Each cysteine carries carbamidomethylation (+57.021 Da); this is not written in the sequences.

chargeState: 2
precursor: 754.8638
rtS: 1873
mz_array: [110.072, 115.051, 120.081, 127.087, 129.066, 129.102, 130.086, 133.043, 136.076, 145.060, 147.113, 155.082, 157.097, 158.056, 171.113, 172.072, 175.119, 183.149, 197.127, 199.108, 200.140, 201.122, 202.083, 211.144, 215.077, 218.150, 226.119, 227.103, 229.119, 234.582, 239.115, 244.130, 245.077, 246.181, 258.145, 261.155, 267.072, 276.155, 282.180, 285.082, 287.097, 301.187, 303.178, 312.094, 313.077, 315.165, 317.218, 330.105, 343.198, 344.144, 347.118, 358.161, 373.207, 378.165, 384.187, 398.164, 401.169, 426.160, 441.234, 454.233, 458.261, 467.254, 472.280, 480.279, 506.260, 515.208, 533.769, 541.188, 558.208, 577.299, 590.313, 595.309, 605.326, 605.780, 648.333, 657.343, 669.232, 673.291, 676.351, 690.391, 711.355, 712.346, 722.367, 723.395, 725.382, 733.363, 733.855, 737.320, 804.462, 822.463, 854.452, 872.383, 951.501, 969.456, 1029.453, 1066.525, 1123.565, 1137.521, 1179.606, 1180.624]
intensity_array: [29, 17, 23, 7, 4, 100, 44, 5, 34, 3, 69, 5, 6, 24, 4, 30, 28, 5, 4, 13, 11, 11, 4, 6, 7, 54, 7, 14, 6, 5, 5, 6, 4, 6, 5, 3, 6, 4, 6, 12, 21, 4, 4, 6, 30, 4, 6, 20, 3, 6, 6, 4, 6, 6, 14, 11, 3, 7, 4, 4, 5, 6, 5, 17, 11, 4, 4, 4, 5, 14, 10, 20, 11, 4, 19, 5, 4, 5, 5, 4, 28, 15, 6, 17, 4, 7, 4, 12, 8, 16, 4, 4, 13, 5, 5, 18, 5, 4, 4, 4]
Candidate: [Carbamyl]-NGDLDEVKDYVAK
Match probability: 0.99
Competing matches: none
Mods: carbamylation on the N-terminus | Molecular formula: C64H101N17O25 | Mass error: -1.6 ppm | Explained intensity: 56% | Backbone bonds with an ion: 12 of 12 | Measured neutral mass: 1507.713 Da | Order not shown by the fragments: none
Marked peaks:
147.113	y1
218.150	y2
317.218	y3
480.279	y4
595.309	y5
723.395	y6
822.463	y7
951.501	y8
1066.525	y9
533.769	y9^2
1179.606	y10
590.313	y10^2
676.351	y12^2
158.056	b1
215.077	b2
330.105	b3
558.208	b5
1029.453	b9
129.102	y1-H2O
130.086	y1-NH3
200.140	y2-H2O
201.122	y2-NH3
577.299	y5-H2O
804.462	y7-H2O
467.254	y8-H2O^2
312.094	b3-H2O
313.077	b3-NH3
426.160	b4-NH3
541.188	b5-NH3
673.291	b12-NH3^2
171.113	VA internal
229.119	DL internal
244.130	KD internal
245.077	DE internal
343.198	VKD internal
344.144	DLD internal
358.161	LDE internal
378.165	DYV internal
506.260	VKDY internal
136.076	Y immonium

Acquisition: Organism of origin: Homo sapiens. Experimental condition: material: lung tissue; clinical group: lung squamous cell carcinoma tumor; method: label-free LC-MS/MS, Q Exactive, basic reversed-phase fractionation; fraction: bRPLC fraction 03. Protease for the digest: trypsin. Fragmentation mode: HCD.